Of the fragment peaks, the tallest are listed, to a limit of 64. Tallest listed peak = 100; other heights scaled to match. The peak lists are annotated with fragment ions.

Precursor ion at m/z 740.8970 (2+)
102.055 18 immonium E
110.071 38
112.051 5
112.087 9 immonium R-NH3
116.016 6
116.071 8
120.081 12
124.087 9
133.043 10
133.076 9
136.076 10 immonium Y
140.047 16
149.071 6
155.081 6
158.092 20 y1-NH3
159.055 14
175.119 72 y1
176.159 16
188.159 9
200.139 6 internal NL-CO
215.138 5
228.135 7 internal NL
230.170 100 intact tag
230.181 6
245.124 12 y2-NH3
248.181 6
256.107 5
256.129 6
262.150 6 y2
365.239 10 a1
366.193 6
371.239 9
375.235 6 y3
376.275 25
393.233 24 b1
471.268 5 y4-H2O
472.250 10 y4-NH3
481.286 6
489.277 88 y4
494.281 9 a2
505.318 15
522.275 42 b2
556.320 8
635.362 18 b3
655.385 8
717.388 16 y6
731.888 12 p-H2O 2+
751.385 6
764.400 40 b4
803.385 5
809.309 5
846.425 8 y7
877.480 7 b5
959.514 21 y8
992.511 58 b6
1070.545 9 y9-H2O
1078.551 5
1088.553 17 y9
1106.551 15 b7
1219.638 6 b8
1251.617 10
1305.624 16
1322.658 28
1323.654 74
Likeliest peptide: [TMT6plex]-YEIELDNLSR, secure
Modified residues: a TMT 6/10/11-plex tag on the N-terminus | Formula: C62[13C]4H106N15[15N]O22 | Calculated monoisotopic mass: 1479.7772 Da | Error: +1.5 ppm | Matched intensity: 62% | Bonds covered: 9 of 9 | Protein match: Protein kinase domain-containing protein (NEMVEDRAFT_v1g82599, A7RIM4) | Protein's organism: Nematostella vectensis

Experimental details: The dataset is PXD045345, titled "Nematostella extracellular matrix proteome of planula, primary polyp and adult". The biological source of the sample is Nematostella vectensis. The sample: material: decellularized mesoglea (extracellular matrix). The proteins underwent trypsin digestion. Instrument of acquisition: Q Exactive.